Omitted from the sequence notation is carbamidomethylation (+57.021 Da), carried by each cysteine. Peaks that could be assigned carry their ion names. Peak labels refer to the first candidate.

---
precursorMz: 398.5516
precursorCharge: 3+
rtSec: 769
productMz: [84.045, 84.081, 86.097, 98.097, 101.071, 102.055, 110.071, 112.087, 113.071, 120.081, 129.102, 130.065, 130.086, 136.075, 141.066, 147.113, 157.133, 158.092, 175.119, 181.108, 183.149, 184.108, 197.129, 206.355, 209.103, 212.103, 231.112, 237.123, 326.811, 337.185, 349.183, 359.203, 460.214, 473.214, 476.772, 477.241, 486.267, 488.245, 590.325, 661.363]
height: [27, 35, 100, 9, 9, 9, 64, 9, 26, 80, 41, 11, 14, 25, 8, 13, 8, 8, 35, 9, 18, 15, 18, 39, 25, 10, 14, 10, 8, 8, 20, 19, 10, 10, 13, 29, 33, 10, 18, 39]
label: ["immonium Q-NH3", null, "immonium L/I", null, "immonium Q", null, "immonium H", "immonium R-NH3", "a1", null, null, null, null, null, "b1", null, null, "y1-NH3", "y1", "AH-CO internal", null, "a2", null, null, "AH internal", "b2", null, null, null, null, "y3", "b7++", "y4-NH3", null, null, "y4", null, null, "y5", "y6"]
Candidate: [+26.0157]-NALAHALQSSR, probability 0.85; alternatively other, probability 0.15
Theoretical neutral mass: 1192.6313 Da
Matched intensity: 53%
Cleavages seen: 7 of 10
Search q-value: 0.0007

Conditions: The sample originates from Mus musculus. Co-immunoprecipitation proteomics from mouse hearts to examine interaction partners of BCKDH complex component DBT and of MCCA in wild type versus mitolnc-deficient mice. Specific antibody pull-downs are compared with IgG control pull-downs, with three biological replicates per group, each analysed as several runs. Recorded for this sample: genotype: wild type; treatment: IgG control pull-down. Cleaved with trypsin. The spectra come from Q Exactive, and fragmentation was by HCD.